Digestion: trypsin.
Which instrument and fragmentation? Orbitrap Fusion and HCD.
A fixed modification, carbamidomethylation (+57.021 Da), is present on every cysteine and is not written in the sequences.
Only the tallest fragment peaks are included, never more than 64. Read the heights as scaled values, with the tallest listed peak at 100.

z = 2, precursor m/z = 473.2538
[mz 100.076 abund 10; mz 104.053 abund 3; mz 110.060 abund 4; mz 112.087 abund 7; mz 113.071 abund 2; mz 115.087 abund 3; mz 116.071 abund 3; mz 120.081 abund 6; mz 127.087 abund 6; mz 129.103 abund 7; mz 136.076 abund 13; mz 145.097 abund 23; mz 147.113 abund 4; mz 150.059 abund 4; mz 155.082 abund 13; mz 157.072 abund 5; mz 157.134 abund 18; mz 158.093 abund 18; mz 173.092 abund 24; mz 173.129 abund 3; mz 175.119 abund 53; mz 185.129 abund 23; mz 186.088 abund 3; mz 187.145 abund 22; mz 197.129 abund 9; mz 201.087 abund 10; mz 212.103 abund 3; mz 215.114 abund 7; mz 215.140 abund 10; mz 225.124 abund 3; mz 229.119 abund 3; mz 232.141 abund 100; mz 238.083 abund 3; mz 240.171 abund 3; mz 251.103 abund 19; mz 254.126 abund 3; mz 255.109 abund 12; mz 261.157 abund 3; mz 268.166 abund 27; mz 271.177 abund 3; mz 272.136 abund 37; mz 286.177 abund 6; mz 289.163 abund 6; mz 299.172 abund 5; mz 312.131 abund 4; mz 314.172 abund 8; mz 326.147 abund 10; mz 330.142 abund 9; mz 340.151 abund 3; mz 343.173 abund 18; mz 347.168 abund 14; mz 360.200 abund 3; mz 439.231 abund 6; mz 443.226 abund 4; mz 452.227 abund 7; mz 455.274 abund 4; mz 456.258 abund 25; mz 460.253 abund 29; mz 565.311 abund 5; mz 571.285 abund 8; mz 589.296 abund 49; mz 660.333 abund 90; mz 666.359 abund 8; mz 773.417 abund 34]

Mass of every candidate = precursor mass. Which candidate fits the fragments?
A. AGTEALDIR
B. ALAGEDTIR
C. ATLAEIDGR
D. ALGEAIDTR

C (ATLAEIDGR). Counting the matched b and y ions gives 1 for A, 2 for B, 9 for C and 2 for D.

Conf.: very strong
Marked peaks: R-NH3 immonium (112.087), a2 (145.097), b2-H2O (155.082), int LA-CO (157.134), y1-NH3 (158.093), b2 (173.092), y1 (175.119), int LA (185.129), int TL-CO (187.145), int TL-H2O (197.129), int AE (201.087), y2-NH3 (215.114), int TL (215.140), int ID (229.119), y2 (232.141), b3-H2O (268.166), b3 (286.177), int LAE (314.172), y3-NH3 (330.142), y3 (347.168), y4-NH3 (443.226), y4 (460.253), y5-H2O (571.285), y5 (589.296), y6 (660.333), y7 (773.417)